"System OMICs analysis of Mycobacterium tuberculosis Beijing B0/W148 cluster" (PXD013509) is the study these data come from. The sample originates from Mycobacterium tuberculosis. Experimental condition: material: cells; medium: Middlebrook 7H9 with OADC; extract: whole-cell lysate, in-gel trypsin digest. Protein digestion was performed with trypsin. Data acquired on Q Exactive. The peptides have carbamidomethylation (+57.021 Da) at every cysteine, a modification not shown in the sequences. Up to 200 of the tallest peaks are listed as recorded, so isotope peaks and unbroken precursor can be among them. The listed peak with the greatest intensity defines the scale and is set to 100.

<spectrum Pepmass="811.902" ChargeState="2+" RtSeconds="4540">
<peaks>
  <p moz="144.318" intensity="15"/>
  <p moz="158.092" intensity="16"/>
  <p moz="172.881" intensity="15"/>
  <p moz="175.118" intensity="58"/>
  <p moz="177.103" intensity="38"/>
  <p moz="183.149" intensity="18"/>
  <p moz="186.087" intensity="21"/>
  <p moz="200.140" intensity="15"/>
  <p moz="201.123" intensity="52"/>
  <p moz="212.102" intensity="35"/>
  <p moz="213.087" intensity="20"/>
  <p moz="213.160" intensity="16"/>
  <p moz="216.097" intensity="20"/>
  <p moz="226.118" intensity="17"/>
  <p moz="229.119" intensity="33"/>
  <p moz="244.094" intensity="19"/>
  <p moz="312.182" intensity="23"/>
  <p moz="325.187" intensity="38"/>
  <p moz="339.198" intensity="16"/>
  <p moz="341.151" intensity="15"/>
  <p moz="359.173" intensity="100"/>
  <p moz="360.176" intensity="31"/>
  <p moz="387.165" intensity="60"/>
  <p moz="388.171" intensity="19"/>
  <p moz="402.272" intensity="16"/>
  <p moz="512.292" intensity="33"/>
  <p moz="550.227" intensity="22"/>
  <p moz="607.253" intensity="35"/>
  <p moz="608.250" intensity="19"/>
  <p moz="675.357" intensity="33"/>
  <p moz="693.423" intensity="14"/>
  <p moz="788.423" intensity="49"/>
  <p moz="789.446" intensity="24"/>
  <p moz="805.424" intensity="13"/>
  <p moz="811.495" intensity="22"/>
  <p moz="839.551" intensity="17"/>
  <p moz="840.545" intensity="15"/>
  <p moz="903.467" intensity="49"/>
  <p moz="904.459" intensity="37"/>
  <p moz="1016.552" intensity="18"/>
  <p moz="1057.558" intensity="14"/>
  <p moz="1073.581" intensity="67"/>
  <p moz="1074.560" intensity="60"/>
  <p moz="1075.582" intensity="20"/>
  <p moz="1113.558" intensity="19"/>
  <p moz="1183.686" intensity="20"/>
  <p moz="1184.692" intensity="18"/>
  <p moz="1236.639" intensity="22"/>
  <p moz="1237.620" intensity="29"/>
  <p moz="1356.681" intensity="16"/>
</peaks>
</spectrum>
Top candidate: [Gln->pyro-Glu]-QAGFYGLDLYSLHR
Confidence: 99%
Modifications: cyclisation to pyroglutamate on the N-terminus
Calculated monoisotopic mass: 1621.7889 Da
Cleavages seen: 8 of 13
Protein: Uncharacterized protein Rv2030c (Rv2030c, P9WLM1)
Organism: Mycobacterium tuberculosis
Measured neutral mass: 1621.789 Da
Order taken from the database: Q1-F4, D8-L9, S11-L12
Fragment matches: a4 (359.173), y9 (1073.581), b4 (387.165), y1 (175.118), y7 (903.467), b6 (607.253), a3 (212.102), y4 (512.292), y5 (675.357), a4 M+1 (360.176), y2 (312.182), y10 (1236.639), b5 (550.227), b4 M+1 (388.171), y8 (1016.552), y1-NH3 (158.092)